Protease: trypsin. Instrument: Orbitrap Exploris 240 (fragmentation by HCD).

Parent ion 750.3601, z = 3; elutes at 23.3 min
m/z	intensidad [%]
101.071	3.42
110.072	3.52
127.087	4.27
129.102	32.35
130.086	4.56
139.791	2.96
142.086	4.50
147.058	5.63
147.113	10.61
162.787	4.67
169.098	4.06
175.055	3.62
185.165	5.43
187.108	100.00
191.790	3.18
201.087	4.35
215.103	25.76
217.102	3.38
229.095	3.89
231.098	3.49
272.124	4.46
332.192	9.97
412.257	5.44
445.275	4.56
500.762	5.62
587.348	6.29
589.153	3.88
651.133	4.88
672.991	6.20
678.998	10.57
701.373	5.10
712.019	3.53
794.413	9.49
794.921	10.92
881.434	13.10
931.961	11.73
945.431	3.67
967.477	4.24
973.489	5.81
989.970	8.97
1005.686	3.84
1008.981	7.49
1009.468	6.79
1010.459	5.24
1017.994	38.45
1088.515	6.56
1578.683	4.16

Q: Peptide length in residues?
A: Residue count: 21.

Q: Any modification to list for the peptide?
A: Reportable modification: yes; propionamide on C6.

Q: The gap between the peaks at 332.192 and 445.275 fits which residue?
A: The gap comes to 113.083. The residue that fits is leucine or isoleucine (L/I), residue mass 113.084.

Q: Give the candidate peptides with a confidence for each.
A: DVGDTC[Propionamide]SVGKKDEEQAALGQK
ID confidence: 0.90
Next best: -

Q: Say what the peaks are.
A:
* 101.071 = Q immonium
* 129.102 = y1-H2O
* 130.086 = y1-NH3
* 147.113 = y1
* 187.108 = a2
* 215.103 = b2
* 272.124 = b3
* 332.192 = y3
* 445.275 = y4
* 587.348 = y6
* 678.998 = y19(3+)
* 701.373 = y13(2+)
* 712.019 = y20(3+)
* 794.413 = y15(2+)
* 794.921 = y15(2+)+i
* 881.434 = y16(2+)
* 931.961 = y17(2+)
* 973.489 = y9
* 1008.981 = y19-H2O(2+)
* 1009.468 = y19-NH3(2+)
* 1017.994 = y19(2+)
* 1088.515 = y10